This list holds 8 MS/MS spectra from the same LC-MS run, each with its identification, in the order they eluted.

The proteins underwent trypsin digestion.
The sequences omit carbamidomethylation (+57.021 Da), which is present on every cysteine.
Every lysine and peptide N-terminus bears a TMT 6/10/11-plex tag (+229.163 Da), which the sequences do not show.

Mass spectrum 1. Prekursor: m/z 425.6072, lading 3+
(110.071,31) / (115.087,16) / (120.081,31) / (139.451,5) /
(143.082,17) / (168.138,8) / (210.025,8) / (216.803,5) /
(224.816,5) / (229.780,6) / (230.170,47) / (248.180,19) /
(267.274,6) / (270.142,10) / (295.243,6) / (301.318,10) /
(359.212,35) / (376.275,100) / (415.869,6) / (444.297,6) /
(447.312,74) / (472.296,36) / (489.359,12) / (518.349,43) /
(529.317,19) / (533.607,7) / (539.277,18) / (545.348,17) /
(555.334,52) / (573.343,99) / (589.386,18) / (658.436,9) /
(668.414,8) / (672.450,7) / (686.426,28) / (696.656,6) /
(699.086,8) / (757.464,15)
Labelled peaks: 376.275 is y1 +K | 447.312 is y2 +A | 518.349 is y3 +A | 589.386 is y4 +A | 359.212 is b1 +E | 472.296 is b2 +I | 573.343 is b3 +T | 686.426 is b4 +I | 757.464 is b5 +A | 555.334 is b3-H2O | 668.414 is b4-H2O | 444.297 is a2 | 545.348 is a3 | 658.436 is a4 | 115.087 is internal AA-CO | 143.082 is internal AA | 230.170 is intact tag
Ranked matches:
1. EITIAAAK (firm, 99%)
Formula: C52[13C]8H105N11[15N]2O16; Precursor error: -1.1 ppm

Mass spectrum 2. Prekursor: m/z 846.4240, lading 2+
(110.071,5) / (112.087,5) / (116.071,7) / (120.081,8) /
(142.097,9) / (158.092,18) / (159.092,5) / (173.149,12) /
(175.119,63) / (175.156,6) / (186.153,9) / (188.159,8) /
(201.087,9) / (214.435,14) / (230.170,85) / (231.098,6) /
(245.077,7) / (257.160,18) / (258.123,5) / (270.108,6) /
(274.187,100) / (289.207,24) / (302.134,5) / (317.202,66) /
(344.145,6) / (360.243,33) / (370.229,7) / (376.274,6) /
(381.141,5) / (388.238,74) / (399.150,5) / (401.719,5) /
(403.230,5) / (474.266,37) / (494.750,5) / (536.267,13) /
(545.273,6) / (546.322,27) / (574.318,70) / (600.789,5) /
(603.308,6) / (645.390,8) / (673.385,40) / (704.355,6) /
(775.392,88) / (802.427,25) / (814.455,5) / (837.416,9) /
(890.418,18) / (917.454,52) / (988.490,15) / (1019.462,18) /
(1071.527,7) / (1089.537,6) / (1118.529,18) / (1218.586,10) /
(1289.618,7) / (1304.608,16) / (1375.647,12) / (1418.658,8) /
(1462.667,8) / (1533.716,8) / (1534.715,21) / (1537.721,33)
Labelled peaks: 175.119 is y1 +R | 274.187 is y2 +V | 403.230 is y3 +E | 474.266 is y4 +A | 603.308 is y5 +E | 704.355 is y6 +T | 775.392 is y7 +A | 890.418 is y8 +D | 1019.462 is y9 +E | 1118.529 is y10 +V | 1304.608 is y11 +W | 1375.647 is y12 +A | 317.202 is b1 +S | 388.238 is b2 +A | 574.318 is b3 +W | 673.385 is b4 +V | 802.427 is b5 +E | 917.454 is b6 +D | 988.490 is b7 +A | 1089.537 is b8 +T | 1218.586 is b9 +E | 1289.618 is b10 +A | 1418.658 is b11 +E | 158.092 is y1-NH3 | 257.160 is y2-NH3 | 370.229 is b2-H2O | 1071.527 is b8-H2O | 289.207 is a1 | 360.243 is a2 | 546.322 is a3 | 645.390 is a4 | 837.416 is parent-H2O++ | 201.087 is internal EA | 231.098 is internal TE | 245.077 is internal ED | 258.123 is internal AW | 302.134 is internal ATE | 344.145 is internal VED | 112.087 is immonium R-NH3 | 159.092 is immonium W | 230.170 is intact tag
Ranked matches:
1. SAWVEDATEAEVR (firm, 99%)
Formula: C70[13C]4H115N18[15N]O26; Precursor error: -1.8 ppm

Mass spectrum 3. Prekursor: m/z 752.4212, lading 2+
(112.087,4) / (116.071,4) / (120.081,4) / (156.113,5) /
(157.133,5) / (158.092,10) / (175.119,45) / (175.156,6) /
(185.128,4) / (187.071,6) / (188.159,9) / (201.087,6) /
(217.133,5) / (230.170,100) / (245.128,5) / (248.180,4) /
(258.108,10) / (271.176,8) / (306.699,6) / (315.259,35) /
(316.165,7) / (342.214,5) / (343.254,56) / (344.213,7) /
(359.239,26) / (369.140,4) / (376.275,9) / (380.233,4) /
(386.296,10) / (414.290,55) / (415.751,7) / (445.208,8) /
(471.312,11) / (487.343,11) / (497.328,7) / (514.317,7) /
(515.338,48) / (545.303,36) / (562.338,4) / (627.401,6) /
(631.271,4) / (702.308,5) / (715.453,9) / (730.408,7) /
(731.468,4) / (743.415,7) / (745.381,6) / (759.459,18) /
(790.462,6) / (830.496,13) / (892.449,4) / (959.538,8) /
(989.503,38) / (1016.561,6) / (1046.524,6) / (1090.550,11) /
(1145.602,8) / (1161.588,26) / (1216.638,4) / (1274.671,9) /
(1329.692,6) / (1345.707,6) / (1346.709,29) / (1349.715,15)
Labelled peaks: 175.119 is y1 +R | 359.239 is y3 +AL | 545.303 is y5 +GE | 745.381 is y7 +AE | 892.449 is y8 +F | 989.503 is y9 +P | 1090.550 is y10 +T | 1161.588 is y11 +A | 343.254 is b1 +L | 414.290 is b2 +A | 515.338 is b3 +T | 759.459 is b5 +PF | 830.496 is b6 +A | 959.538 is b7 +E | 1016.561 is b8 +G | 1145.602 is b9 +E | 1216.638 is b10 +A | 158.092 is y1-NH3 | 271.176 is y2-NH3 | 342.214 is y3-NH3 | 497.328 is b3-H2O | 315.259 is a1 | 386.296 is a2 | 487.343 is a3 | 731.468 is a5 | 743.415 is parent-H2O++ | 157.133 is internal AL-CO | 185.128 is internal AL | 187.071 is internal EG | 201.087 is internal AE | 217.133 is internal PF-CO | 245.128 is internal PF | 258.108 is internal AEG | 316.165 is internal PFA | 445.208 is internal PFAE | 631.271 is internal PFAEGE | 112.087 is immonium R-NH3 | 120.081 is immonium F | 230.170 is intact tag
Ranked matches:
1. LATPFAEGEALR (firm, 99%)
Formula: C65[13C]4H111N16[15N]O20; Precursor error: -1.2 ppm
Another precursor seems to contribute: NIGIYPEIK (2+, m/z 752.96): 376.275 is y1 | 514.317 is b3 | 627.401 is b4 | 715.453 is y4 | 790.462 is b5

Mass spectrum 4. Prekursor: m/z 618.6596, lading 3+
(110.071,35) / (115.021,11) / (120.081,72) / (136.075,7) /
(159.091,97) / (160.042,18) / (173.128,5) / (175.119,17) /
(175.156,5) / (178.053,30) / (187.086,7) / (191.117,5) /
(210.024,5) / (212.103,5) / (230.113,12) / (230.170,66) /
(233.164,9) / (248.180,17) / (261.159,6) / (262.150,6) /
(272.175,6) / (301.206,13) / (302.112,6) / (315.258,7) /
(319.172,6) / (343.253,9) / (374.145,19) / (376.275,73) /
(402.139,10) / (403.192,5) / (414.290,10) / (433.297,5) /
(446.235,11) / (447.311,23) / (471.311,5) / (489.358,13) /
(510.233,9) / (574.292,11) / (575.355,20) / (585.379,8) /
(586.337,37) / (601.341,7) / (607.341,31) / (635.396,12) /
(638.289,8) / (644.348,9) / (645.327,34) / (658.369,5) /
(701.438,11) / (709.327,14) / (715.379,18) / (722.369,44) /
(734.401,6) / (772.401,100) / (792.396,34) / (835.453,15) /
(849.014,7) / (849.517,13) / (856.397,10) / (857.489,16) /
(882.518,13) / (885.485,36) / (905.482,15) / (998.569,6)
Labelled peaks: 175.119 is y1 +R | 262.150 is y2 +S | 510.233 is y4 +TM[+15.9949] | 638.289 is y5 +Q | 709.327 is y6 +A | 856.397 is y7 +F | 301.206 is b1 +A | 414.290 is b2 +I | 471.311 is b3 +G | 586.337 is b4 +D | 715.379 is b5 +E | 772.401 is b6 +G | 885.485 is b7 +I | 998.569 is b8 +L | 446.235 is y4-CH4SO | 574.292 is y5-CH4SO | 645.327 is y6-CH4SO | 792.396 is y7-CH4SO | 905.482 is y8-CH4SO | 857.489 is a7 | 120.081 is immonium F | 230.170 is intact tag
Ranked matches:
1. AIGDEGILFAQTM[+15.9949]SR (firm, 99%)
Formula: C77[13C]4H133N20[15N]O26S; Precursor error: +0.7 ppm

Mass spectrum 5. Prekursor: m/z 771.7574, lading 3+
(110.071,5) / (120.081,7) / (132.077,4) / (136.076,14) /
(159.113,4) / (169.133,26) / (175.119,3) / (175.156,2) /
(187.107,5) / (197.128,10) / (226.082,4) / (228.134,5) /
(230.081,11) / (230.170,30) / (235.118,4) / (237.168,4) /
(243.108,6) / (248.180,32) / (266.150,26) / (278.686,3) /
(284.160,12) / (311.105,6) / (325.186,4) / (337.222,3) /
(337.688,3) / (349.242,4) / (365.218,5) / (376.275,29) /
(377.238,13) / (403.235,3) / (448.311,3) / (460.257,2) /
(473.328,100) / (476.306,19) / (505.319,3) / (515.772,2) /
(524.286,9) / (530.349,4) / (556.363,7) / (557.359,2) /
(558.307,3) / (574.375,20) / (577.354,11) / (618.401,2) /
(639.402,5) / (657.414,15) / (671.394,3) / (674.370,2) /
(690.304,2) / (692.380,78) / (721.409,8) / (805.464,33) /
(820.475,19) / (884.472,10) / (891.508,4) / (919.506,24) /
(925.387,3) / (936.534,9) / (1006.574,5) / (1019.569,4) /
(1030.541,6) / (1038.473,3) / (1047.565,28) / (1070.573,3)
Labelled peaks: 376.275 is y1 +K | 473.328 is y2 +P | 237.168 is y2++ | 574.375 is y3 +T | 721.409 is y4 +M[+15.9949] | 884.472 is y5 +Y | 1070.573 is y7 +SV | 377.238 is b1 +F | 476.306 is b2 +V | 577.354 is b3 +T | 692.380 is b4 +D | 805.464 is b5 +L | 919.506 is b6 +N | 1047.565 is b7 +Q | 556.363 is y3-H2O | 278.686 is y3-H2O++ | 657.414 is y4-CH4SO | 820.475 is y5-CH4SO | 1006.574 is y7-CH4SO | 674.370 is b4-H2O | 1030.541 is b7-NH3 | 349.242 is a1 | 448.311 is a2 | 891.508 is a6 | 1019.569 is a7 | 159.113 is internal VS-CO | 169.133 is internal PV-CO | 187.107 is internal VS | 197.128 is internal PV | 228.134 is internal LN | 243.108 is internal NQ | 266.150 is internal PVS-H2O | 284.160 is internal PVS | 311.105 is internal YM[+15.9949] | 325.186 is internal QPV | 120.081 is immonium F | 136.076 is immonium Y | 230.170 is intact tag
Ranked matches:
1. FVTDLNQPVSVYM[+15.9949]TPK (firm, 99%)
Formula: C100[13C]8H171N21[15N]2O30S; Precursor error: +0.5 ppm

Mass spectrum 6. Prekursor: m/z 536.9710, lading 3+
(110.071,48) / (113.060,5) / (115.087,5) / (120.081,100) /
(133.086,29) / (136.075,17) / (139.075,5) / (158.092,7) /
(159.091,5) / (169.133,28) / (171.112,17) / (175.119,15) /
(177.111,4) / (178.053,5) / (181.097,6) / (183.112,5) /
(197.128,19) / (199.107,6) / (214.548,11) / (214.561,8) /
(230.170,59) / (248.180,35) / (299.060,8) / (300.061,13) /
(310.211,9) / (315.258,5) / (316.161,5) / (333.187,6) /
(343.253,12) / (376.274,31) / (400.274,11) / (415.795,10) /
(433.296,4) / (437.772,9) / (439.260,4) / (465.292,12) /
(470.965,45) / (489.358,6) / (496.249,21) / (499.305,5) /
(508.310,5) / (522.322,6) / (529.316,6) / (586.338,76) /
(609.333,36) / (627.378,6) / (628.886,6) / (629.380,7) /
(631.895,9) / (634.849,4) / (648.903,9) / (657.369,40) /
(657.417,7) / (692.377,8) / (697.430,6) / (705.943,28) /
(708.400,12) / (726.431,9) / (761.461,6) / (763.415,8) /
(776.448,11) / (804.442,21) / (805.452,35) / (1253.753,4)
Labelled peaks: 175.119 is y1 +R | 333.187 is y3 +TG | 496.249 is y4 +Y | 609.333 is y5 +L | 708.400 is y6 +V | 805.452 is y7 +P | 343.253 is b1 +L | 586.338 is b3 +QD | 657.369 is b4 +A | 804.442 is b5 +F | 158.092 is y1-NH3 | 316.161 is y3-NH3 | 315.258 is a1 | 629.380 is a4 | 776.448 is a5 | 169.133 is internal PV-CO | 197.128 is internal PV | 310.211 is internal PVL | 120.081 is immonium F | 136.075 is immonium Y | 230.170 is intact tag
Ranked matches:
1. LQDAFPVLYTGR (firm, 99%)
Formula: C72[13C]4H118N17[15N]O20; Precursor error: +2.3 ppm

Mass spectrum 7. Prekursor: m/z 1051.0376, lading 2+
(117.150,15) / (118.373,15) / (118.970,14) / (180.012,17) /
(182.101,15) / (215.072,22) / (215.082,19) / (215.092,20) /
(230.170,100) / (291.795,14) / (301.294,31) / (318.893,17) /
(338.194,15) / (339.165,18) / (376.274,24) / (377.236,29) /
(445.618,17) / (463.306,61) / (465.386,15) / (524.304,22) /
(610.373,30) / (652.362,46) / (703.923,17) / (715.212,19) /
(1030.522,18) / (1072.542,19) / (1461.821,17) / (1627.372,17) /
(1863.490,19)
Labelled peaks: 376.274 is y1 +K | 463.306 is y2 +S | 1072.542 is y7 | 377.236 is b1 +F | 524.304 is b2 +F | 652.362 is b3 +Q | 230.170 is intact tag
Ranked matches:
1. FFQVYDPAYYDSK (firm, 99%)
Formula: C96[13C]8H143N17[15N]2O27; Precursor error: -0.2 ppm

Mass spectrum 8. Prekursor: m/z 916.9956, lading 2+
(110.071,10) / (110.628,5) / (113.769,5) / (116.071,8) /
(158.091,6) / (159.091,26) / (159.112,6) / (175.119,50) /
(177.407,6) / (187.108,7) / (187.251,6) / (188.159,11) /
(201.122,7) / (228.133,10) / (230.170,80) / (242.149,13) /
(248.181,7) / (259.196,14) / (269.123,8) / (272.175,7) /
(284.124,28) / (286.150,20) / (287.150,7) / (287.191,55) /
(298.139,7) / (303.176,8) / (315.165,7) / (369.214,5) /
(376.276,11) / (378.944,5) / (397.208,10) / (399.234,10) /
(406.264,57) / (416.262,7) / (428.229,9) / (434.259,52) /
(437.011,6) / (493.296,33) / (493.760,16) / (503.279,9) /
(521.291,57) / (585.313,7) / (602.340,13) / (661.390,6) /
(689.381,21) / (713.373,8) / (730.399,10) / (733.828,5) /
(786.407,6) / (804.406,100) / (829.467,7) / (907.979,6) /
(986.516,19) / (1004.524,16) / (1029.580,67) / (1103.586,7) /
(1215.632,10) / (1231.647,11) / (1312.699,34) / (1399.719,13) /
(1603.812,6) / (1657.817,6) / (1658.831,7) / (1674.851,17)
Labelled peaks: 175.119 is y1 +R | 303.176 is y2 +Q | 416.262 is y3 +L | 602.340 is y4 +W | 730.399 is y5 +Q | 829.467 is y6 +V | 1029.580 is y8 +IS | 1312.699 is y11 +PAD | 1399.719 is y12 +S | 287.191 is b1 +G | 434.259 is b2 +F | 521.291 is b3 +S | 689.381 is b5 +PA | 804.406 is b6 +D | 1004.524 is b8 +IS | 1103.586 is b9 +V | 1231.647 is b10 +Q | 158.091 is y1-NH3 | 286.150 is y2-NH3 | 399.234 is y3-NH3 | 585.313 is y4-NH3 | 713.373 is y5-NH3 | 503.279 is b3-H2O | 986.516 is b8-H2O | 259.196 is a1 | 406.264 is a2 | 493.296 is a3 | 661.390 is a5 | 159.112 is internal SV-CO | 187.108 is internal SV | 201.122 is internal IS | 228.133 is internal VQ | 242.149 is internal LQ | 284.124 is internal PAD | 315.165 is internal SVQ | 397.208 is internal PADI | 428.229 is internal QWL | 159.091 is immonium W | 230.170 is intact tag
Ranked matches:
1. GFSPADISVQWLQR (firm, 99%)
Formula: C81[13C]4H130N21[15N]O23; Precursor error: -0.9 ppm